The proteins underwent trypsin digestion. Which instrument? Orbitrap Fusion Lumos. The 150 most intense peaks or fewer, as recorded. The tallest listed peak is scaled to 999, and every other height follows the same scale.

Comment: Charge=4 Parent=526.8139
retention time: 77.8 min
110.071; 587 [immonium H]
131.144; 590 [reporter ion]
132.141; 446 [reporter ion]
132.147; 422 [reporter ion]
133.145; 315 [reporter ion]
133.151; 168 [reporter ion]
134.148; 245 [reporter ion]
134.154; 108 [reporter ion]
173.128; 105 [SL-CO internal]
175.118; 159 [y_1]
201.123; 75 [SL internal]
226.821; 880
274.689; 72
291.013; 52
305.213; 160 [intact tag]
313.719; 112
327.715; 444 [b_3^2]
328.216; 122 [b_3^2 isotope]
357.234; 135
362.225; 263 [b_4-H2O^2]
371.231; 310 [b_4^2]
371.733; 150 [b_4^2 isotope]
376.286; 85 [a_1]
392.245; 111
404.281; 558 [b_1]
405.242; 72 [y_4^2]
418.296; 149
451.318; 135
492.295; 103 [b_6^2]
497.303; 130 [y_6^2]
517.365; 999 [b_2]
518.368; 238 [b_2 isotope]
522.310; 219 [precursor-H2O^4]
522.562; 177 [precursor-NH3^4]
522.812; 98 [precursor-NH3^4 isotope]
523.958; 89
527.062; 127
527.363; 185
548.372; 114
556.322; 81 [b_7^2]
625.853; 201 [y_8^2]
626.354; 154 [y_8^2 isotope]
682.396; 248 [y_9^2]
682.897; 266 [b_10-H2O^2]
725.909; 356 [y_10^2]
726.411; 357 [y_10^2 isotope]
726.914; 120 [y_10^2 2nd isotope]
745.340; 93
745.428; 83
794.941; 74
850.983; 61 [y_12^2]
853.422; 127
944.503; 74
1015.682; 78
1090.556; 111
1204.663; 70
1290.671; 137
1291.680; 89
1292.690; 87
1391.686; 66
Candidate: (tmtpro)-VLHSLEQALSK(tmtpro)DR (99%)
PTMs: a TMTpro tag on the N-terminus and a TMTpro tag on K11 | Chemical formula: C80[13C]14H160N22[15N]4O27 | Monoisotopic mass: 2103.2297 Da | Bonds covered: 9 of 12 | Order not shown by the fragments: A8-L9, S10-D12